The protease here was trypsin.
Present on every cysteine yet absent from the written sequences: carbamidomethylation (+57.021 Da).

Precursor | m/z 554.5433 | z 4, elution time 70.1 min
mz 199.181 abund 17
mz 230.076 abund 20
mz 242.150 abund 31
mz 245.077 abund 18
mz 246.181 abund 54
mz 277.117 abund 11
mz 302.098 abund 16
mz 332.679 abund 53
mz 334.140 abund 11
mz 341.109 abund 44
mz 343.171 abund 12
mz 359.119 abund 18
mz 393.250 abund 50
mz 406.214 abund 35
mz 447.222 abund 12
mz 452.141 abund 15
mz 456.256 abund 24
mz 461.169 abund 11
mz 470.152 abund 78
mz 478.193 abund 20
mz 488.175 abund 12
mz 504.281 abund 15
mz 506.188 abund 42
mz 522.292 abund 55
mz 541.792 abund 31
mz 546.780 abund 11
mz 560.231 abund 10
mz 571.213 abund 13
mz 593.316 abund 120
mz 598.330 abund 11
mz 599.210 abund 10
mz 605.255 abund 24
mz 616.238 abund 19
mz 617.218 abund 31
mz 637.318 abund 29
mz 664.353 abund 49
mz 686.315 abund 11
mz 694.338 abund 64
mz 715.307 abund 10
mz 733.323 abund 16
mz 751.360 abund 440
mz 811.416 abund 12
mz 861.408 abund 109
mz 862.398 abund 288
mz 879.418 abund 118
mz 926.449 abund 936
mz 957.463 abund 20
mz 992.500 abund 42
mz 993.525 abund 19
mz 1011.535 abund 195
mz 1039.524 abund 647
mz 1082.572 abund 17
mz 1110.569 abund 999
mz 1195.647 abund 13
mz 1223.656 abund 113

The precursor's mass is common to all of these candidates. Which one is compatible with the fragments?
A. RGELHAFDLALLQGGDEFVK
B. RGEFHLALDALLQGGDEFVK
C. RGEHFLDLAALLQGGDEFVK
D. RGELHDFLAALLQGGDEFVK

The answer is A.

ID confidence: very high, 99%
Ions assigned:
y2+ 246.181
y3+ 393.250
y4+ 522.292
y5+ 637.318
y6+ 694.338
y7+ 751.360
y8+ 879.418
y9+ 992.500
b3+ 343.171
b4+ 456.256
b5+ 593.316
b6+ 664.353
b6++ 332.679
b7+ 811.416
b7++ 406.214
b8+ 926.449
b9+ 1039.524
b10+ 1110.569
b11+ 1223.656
y4-H2O+ 504.281
y8-H2O+ 861.408
y8-NH3+ 862.398
b10-H2O++ 546.780
a9+ 1011.535
a10+ 1082.572
internal GGD 230.076
internal LQ 242.150
internal DE 245.077
internal EF 277.117
internal GDE 302.098
internal AFD 334.140
internal GGDE 359.119
internal AFDL 447.222